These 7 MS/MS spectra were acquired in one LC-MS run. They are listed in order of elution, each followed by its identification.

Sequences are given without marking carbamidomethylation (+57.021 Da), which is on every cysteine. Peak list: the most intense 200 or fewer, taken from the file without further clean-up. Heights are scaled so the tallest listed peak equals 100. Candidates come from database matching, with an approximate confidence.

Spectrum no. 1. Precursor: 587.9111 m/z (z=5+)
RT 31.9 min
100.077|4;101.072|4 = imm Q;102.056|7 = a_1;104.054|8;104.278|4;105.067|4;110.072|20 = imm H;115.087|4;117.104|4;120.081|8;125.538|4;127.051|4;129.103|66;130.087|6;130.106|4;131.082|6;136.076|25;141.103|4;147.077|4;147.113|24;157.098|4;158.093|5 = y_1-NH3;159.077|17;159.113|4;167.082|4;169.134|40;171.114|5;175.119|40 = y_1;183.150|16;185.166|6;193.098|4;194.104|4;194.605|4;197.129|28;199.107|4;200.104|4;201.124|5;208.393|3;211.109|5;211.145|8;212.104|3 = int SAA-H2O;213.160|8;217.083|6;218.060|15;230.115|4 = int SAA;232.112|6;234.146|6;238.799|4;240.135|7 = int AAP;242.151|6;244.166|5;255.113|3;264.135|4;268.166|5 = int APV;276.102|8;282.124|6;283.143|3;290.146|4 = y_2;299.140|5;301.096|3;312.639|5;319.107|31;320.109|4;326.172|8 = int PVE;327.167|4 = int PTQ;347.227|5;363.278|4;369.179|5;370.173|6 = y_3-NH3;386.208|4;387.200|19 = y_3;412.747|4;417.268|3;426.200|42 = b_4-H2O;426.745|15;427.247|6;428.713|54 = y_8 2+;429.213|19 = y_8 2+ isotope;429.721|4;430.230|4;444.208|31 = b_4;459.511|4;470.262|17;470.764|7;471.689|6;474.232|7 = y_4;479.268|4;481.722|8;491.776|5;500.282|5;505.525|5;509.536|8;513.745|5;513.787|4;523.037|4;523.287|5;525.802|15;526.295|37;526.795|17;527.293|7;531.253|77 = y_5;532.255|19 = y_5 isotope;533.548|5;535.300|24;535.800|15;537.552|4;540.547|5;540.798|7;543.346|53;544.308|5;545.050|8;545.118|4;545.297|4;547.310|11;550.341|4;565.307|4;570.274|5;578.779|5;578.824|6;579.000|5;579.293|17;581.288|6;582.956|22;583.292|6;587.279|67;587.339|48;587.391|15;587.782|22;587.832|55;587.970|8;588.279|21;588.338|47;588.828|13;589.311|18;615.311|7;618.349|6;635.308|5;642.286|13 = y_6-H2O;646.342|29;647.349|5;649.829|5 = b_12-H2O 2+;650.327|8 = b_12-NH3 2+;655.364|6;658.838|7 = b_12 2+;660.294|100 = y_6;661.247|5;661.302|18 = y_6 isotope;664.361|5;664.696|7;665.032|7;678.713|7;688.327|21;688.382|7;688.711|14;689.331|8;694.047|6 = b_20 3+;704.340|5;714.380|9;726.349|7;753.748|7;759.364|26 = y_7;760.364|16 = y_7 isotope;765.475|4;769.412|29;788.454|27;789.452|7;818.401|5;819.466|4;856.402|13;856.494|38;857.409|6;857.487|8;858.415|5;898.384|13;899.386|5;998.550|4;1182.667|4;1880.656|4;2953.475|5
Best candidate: EAKDPTQKPSPHPVKPLSAAPVEGSPDR
Certainty: good, 90%

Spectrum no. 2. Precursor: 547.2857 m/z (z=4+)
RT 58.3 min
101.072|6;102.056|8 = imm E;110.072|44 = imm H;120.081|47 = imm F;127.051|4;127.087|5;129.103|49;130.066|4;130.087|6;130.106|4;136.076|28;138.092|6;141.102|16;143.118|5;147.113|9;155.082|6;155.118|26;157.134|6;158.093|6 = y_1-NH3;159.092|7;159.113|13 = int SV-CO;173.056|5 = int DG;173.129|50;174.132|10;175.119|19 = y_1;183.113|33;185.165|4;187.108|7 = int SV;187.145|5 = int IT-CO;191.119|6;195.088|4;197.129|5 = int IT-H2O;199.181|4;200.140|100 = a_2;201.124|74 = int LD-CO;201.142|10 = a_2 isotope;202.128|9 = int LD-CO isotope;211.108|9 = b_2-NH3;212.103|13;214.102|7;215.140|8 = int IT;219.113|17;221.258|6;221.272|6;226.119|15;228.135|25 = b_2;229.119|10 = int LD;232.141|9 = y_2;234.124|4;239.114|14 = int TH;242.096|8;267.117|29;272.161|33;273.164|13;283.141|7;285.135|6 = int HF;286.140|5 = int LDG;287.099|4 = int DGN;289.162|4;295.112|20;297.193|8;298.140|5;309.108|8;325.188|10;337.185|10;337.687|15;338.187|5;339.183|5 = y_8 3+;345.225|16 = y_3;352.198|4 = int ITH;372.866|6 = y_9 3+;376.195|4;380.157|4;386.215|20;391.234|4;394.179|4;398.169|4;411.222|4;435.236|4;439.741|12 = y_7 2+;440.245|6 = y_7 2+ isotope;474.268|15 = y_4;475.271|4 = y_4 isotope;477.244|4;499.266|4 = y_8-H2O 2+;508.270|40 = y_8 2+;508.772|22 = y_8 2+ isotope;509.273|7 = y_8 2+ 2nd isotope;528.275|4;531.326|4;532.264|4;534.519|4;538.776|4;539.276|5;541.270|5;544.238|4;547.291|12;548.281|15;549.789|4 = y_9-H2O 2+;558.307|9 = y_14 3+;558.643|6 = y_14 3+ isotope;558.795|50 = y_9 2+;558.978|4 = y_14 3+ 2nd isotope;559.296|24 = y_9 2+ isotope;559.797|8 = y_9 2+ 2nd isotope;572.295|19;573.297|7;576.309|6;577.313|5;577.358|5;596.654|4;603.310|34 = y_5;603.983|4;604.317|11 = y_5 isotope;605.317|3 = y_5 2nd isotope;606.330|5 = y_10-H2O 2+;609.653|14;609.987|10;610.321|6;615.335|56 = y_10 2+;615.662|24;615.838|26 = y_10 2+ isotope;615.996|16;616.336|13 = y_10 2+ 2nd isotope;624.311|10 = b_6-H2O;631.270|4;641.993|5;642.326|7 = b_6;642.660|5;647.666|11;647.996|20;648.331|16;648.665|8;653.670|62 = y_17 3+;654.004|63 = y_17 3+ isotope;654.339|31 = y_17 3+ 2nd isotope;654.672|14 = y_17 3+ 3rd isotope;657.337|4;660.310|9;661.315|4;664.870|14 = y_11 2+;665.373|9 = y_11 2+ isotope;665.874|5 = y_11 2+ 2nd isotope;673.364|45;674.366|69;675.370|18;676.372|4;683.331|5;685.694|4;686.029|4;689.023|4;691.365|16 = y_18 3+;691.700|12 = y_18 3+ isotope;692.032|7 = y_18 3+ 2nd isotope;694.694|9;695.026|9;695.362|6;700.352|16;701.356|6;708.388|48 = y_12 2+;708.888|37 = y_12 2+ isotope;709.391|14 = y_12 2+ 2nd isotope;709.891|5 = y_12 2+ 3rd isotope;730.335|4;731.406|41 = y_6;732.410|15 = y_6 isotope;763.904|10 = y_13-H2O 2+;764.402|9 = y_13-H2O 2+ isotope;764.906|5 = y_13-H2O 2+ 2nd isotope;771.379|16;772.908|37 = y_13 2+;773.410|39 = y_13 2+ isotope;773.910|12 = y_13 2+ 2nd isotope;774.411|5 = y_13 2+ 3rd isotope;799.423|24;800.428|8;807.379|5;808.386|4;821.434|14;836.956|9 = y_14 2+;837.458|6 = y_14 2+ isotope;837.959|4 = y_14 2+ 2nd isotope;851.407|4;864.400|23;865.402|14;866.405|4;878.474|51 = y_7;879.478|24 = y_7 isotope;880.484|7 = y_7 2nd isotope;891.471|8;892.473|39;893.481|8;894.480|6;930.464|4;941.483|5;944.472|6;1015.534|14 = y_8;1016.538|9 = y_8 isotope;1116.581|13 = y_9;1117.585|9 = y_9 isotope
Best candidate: NLDGNKESVITHFKEEIGR
Certainty: firm, 99%
Another precursor seems to contribute: YMVQWPGGR (2+), giving y_3 = 289.162 | b_2 = 295.112 | y_4 = 386.215 | b_3 = 394.179 | y_5 = 572.295 | y_6 = 700.352 | y_7 = 799.423 | y_8 = 930.464

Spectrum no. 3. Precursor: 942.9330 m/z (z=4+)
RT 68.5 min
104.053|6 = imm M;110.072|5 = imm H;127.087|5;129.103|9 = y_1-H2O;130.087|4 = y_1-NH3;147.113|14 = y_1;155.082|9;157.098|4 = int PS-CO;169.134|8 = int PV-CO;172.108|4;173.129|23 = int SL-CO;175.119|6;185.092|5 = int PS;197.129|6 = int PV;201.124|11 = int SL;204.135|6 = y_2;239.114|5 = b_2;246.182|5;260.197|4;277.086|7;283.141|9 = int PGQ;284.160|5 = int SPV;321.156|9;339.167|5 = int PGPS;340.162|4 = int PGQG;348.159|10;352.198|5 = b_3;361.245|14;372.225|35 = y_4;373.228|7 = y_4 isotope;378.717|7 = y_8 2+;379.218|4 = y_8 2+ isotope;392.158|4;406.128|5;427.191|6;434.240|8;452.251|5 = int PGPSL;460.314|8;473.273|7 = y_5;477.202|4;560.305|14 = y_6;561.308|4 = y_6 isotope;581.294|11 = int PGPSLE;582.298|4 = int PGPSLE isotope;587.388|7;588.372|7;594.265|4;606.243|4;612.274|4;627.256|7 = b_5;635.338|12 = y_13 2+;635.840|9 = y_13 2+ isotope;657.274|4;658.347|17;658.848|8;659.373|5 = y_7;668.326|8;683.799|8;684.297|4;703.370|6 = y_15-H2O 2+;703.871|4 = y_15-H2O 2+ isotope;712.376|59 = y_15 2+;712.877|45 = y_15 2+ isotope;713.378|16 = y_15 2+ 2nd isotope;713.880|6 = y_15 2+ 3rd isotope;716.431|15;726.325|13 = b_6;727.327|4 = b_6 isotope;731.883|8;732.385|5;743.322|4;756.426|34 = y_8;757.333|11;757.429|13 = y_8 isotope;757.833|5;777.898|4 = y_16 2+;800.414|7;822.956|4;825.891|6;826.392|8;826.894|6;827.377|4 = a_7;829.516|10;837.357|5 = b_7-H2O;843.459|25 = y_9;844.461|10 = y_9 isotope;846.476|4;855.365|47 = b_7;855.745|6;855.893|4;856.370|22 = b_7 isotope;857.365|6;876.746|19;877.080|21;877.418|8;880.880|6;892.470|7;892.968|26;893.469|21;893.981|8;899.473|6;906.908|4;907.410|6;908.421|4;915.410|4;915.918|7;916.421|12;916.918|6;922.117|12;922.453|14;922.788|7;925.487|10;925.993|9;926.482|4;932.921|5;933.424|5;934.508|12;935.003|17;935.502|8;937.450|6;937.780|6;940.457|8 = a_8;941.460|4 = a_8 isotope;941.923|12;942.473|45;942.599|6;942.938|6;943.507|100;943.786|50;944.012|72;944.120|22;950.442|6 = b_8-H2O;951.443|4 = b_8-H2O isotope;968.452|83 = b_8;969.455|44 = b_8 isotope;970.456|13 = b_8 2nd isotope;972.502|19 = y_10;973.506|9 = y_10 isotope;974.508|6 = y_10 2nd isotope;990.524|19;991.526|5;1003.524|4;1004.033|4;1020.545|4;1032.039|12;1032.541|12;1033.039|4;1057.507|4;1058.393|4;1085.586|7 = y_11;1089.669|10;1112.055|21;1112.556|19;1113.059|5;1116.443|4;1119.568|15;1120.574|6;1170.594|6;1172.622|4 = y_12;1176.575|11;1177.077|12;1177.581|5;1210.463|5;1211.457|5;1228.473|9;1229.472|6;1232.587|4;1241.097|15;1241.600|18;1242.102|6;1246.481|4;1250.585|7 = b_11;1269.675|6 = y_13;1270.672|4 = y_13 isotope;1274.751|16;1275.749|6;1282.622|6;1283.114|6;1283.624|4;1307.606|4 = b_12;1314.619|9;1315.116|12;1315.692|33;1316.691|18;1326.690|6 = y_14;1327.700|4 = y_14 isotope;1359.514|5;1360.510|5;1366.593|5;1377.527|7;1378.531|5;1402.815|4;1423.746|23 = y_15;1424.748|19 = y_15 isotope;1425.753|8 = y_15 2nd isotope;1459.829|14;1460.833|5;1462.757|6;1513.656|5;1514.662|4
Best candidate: THLCDVEIPGQGPMCESNSTMPGPSLESPVSTPAGK picked at isotope +1
Certainty: good, 90%
Another precursor seems to contribute: GPSGQGQGQFLIQQVTLK (2+), giving b_2 = 155.082 | y_2 = 260.197 | y_3 = 361.245 | b_5 = 427.191 | y_4 = 460.314 | y_5 = 588.372 | b_7 = 612.274 | y_6 = 716.431 | y_7 = 829.516 | y_8 = 942.599 | b_11 = 1057.507 | y_9 = 1089.669 | b_12 = 1170.594 | y_11 = 1274.751 | y_12 = 1402.815 | y_13 = 1459.829

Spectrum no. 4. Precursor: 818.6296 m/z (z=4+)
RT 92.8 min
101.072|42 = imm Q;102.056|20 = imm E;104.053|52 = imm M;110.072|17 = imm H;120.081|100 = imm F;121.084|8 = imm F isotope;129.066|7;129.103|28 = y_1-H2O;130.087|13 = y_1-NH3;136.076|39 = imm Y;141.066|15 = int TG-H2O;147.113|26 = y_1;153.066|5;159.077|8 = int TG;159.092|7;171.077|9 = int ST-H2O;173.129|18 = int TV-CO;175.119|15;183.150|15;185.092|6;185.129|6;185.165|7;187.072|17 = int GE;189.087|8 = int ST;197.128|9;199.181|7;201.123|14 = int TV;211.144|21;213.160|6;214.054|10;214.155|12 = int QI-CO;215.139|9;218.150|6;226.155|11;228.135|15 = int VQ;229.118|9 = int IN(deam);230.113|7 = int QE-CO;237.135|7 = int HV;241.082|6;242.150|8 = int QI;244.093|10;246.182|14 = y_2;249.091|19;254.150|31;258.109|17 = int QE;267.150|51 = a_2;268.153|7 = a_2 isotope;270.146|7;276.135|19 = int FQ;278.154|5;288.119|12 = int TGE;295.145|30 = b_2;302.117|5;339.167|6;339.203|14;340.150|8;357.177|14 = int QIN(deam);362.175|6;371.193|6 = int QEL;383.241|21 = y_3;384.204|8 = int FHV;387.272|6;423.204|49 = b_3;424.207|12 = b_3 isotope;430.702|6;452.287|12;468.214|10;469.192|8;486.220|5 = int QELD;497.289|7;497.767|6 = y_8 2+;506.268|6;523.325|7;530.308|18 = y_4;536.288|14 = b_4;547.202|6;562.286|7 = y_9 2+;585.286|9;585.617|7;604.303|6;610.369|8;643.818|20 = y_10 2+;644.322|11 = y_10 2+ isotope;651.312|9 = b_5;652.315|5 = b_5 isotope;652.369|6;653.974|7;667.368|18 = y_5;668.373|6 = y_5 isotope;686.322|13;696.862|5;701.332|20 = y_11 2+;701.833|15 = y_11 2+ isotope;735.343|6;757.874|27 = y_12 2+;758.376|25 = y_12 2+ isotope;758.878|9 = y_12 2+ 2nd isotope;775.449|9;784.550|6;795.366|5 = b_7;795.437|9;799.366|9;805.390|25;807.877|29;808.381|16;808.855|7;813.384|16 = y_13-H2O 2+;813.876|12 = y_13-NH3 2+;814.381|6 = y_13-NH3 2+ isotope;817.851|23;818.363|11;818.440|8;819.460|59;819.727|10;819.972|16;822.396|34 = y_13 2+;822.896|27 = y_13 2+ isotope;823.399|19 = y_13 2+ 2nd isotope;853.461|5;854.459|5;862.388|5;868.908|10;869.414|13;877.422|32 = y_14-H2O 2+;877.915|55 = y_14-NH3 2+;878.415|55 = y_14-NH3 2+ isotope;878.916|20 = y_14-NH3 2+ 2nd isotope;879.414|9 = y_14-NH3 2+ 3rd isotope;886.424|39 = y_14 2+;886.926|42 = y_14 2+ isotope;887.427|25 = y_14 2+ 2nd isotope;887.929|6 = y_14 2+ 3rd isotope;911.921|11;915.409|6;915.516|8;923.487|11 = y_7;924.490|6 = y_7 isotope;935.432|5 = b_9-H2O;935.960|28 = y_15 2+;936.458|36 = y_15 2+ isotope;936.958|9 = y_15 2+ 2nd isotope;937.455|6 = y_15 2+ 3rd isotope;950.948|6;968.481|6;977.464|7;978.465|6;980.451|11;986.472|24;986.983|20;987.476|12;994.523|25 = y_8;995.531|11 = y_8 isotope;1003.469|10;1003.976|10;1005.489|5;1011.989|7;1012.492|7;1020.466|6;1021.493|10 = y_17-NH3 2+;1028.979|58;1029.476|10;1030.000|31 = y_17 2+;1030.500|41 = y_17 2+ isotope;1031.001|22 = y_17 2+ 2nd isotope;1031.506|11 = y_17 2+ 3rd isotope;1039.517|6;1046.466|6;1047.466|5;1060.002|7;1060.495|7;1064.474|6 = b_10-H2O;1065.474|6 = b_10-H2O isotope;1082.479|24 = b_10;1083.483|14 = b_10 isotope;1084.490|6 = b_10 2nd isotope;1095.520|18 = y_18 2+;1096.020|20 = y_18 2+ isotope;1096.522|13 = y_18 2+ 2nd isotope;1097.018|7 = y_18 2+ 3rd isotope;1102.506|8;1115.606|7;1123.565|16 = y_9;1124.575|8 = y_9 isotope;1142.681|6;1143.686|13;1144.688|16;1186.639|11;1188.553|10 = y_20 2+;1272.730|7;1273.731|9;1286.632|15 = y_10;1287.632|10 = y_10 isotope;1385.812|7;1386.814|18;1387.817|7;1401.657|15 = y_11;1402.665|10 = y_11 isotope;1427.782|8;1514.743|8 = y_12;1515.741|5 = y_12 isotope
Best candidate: FFQIN(deam)GSTGEMSTVQELDYEAQQHFHVK
Certainty: firm, 99%

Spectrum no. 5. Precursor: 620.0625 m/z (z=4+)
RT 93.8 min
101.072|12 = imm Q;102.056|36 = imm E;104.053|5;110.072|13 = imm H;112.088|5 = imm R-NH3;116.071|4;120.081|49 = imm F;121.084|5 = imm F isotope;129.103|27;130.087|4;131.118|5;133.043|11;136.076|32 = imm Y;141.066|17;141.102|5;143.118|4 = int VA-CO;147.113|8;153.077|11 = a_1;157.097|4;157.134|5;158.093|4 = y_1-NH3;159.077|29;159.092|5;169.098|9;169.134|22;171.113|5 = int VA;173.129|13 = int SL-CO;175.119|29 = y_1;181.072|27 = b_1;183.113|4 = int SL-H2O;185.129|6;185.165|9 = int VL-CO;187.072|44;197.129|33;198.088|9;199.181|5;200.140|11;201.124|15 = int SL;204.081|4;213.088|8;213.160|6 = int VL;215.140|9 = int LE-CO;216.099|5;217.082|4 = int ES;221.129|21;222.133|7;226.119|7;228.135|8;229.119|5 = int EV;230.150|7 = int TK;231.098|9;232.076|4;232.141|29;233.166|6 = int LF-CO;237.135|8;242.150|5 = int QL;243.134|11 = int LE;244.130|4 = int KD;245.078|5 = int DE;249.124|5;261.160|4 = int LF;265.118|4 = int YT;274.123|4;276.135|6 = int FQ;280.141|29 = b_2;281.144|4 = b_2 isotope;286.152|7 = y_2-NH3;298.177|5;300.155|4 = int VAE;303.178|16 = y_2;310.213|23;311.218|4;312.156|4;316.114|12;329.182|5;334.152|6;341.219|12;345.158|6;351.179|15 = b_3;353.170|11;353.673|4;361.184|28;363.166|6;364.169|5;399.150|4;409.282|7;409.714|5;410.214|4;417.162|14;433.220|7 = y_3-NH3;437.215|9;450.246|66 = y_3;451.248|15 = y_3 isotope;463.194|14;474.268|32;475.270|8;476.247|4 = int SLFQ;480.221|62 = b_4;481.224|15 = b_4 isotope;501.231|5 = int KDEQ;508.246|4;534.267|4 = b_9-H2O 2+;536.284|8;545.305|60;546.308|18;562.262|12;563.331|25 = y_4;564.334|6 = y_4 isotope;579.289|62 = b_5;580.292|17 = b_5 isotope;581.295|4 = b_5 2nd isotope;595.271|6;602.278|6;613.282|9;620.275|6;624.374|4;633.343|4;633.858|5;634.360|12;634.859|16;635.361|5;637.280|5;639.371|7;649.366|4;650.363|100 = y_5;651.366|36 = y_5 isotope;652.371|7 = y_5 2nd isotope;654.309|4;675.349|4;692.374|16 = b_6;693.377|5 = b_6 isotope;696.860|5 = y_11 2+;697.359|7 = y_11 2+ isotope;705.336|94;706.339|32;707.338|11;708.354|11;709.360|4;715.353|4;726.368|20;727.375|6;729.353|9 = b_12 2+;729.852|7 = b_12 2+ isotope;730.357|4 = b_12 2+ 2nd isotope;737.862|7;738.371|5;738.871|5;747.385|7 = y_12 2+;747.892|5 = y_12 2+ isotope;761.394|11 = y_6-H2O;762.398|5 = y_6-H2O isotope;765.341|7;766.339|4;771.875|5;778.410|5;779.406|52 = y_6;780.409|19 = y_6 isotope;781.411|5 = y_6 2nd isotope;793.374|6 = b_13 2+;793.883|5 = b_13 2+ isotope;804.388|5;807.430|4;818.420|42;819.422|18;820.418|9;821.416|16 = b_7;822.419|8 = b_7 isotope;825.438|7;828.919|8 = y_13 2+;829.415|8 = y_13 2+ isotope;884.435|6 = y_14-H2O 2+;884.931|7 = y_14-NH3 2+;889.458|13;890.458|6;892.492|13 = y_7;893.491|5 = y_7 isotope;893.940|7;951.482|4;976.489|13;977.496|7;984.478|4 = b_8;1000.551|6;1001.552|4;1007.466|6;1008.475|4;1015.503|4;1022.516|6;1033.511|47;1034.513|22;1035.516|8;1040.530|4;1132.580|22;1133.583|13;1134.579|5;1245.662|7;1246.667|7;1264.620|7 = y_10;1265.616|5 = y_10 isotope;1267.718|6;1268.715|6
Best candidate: (carb)-HVAEVLEYTKDEQLESLFQR
Certainty: firm, 99%

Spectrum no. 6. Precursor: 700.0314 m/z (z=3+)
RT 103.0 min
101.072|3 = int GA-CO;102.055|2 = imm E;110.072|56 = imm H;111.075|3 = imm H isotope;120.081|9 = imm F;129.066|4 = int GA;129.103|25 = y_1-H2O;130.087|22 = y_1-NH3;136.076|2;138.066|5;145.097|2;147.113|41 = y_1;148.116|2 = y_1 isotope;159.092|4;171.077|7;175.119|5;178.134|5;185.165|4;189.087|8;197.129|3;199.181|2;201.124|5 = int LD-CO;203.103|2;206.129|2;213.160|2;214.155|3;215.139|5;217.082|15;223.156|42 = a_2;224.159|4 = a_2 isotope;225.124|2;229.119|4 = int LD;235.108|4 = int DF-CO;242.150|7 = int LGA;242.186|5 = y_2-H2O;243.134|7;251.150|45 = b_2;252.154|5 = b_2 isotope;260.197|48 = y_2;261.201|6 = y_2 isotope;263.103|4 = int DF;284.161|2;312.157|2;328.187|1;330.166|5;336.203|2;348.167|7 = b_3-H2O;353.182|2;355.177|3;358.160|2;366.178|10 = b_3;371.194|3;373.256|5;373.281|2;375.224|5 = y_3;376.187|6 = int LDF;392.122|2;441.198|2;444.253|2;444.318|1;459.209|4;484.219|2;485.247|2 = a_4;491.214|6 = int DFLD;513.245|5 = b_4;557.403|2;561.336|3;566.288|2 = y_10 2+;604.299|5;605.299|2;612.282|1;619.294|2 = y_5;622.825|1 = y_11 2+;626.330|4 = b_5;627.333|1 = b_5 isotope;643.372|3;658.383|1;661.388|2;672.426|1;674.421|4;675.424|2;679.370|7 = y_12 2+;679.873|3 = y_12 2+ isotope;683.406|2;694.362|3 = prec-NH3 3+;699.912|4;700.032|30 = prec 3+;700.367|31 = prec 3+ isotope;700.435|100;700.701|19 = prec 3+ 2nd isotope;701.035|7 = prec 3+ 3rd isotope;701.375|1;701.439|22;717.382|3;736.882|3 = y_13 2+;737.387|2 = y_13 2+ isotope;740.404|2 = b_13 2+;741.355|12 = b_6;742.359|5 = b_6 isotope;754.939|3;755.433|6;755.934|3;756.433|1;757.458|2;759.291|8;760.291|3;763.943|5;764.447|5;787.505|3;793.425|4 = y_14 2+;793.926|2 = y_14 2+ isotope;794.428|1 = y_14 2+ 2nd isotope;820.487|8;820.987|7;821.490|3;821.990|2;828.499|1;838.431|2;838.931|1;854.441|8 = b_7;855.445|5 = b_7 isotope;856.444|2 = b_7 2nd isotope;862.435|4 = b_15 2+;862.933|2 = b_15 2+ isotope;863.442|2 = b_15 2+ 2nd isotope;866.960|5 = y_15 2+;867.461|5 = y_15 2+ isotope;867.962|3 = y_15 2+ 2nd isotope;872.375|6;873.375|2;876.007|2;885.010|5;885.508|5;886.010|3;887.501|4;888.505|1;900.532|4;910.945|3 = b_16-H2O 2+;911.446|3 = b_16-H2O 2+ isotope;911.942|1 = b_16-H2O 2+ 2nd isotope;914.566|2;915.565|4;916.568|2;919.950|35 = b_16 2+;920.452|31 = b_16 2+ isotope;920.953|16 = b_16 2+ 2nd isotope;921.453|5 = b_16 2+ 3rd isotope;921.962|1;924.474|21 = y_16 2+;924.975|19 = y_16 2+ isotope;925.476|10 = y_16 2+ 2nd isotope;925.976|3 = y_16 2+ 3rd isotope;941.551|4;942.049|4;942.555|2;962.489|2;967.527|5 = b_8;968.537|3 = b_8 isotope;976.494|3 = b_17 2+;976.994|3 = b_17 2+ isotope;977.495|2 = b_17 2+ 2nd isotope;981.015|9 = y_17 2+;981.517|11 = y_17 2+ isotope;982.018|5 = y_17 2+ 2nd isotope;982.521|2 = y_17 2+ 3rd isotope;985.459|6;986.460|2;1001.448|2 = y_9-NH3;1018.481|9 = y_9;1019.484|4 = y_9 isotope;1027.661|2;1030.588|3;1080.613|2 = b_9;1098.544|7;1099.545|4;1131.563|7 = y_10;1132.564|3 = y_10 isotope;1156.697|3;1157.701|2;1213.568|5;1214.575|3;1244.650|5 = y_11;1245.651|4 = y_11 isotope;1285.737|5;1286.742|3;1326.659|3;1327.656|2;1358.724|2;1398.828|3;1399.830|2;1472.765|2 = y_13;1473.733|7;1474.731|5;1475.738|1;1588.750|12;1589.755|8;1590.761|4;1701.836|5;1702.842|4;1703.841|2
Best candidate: HLDFLDILLGARDEDDIK
Certainty: firm, 99%
Another precursor seems to contribute: TDLEIQIEELNKDLALLK (3+), giving b_2 = 217.082 | b_3 = 330.166 | y_3 = 373.281 | y_4 = 444.318 | b_4 = 459.209 | y_5 = 557.403 | y_6 = 672.426 | y_8 = 914.566 | y_10 = 1156.697 | y_11 = 1285.737 | y_12 = 1398.828

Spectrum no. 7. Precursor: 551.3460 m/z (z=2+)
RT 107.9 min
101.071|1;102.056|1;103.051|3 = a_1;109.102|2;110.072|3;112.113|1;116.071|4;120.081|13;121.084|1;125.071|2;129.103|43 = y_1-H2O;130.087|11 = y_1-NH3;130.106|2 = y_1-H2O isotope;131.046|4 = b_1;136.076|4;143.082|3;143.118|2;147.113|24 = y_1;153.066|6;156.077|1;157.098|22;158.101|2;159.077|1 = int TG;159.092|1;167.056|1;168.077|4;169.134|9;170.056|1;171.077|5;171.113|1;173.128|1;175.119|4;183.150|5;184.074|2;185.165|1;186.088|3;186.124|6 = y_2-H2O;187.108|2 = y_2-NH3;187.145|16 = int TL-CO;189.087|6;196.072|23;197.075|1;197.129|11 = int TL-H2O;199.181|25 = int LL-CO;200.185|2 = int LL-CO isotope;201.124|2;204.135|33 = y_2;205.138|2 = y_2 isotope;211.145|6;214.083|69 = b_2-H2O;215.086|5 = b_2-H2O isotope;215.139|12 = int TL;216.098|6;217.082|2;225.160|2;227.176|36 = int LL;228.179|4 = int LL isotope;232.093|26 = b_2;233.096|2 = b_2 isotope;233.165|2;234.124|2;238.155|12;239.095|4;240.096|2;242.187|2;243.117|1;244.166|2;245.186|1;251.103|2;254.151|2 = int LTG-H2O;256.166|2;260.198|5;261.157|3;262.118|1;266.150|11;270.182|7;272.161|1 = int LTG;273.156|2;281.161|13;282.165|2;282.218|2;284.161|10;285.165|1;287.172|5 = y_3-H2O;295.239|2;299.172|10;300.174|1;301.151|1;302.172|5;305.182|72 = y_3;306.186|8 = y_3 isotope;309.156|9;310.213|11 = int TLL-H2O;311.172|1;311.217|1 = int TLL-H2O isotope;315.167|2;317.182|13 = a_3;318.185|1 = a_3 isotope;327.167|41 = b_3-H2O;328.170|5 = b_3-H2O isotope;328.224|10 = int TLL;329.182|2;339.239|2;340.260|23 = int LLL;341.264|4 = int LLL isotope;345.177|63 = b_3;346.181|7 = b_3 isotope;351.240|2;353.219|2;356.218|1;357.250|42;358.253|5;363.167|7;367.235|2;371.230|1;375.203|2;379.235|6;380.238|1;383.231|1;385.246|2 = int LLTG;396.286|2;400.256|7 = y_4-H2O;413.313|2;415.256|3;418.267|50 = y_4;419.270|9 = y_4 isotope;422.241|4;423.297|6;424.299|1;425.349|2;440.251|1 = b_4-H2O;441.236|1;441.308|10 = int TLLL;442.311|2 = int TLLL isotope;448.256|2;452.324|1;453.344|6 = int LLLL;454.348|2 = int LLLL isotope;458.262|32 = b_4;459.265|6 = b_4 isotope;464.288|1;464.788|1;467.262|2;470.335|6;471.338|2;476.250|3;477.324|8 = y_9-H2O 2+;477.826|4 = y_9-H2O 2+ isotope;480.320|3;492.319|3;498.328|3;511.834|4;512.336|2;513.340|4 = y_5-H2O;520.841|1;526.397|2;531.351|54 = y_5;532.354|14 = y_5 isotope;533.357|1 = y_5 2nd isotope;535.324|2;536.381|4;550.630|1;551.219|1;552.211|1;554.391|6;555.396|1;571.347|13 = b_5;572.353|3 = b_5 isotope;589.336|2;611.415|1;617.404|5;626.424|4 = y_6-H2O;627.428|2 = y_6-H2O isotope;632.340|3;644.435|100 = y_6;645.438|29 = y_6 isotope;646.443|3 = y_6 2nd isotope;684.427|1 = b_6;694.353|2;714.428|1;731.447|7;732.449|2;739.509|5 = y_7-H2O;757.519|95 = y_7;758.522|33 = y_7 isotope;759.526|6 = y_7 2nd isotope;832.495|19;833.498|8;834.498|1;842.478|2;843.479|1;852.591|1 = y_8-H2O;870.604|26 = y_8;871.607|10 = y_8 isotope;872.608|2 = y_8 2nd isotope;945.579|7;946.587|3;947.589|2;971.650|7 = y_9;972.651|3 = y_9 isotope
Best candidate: (carb)-STLLLLLTGK
Certainty: firm, 99%

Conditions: Origin (species): Homo sapiens. Triton X-100/TBS protein extraction, ProteoMiner low-abundance protein enrichment, tryptic digestion, peptide fractionation; LC-MS/MS on Q Exactive HF with PRM verification. The protease here was trypsin. The technique used to fragment the peptides was HCD.